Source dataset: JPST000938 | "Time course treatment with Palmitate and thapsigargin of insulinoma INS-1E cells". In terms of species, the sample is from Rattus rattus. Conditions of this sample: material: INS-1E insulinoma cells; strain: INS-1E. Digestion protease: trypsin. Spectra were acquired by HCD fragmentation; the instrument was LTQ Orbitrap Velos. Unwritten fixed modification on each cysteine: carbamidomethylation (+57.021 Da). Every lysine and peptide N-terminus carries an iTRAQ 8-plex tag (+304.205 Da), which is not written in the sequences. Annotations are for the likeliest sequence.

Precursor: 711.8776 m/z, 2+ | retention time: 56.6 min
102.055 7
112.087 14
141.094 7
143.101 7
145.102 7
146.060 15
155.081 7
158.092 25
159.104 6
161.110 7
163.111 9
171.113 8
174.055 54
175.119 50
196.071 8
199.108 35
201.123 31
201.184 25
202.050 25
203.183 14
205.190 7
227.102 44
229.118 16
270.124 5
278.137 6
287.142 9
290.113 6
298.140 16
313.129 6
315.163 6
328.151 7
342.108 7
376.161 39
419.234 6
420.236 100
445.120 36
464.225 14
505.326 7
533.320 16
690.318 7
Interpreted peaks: y1 +R (175.119), y3 +AW(diox) (464.225), y5 +PE (690.318), b1 +D (420.236), b2 +I (533.320), y1-NH3 (158.092), y2-NH3 (376.161), a2 (505.326), internal-PEA (298.140), internal-TPE (328.151), imm. E (102.055), imm. R-NH3 (112.087)
First choice: DIVTPEAW(diox)R - 0.90
Theoretical neutral mass: 1421.7457 Da; Precursor mass error: -3.6 ppm; Explained intensity: 42%; Cleavages seen: 5 of 8; Order not shown by the fragments: V3-T4, P5-E6, A7-W8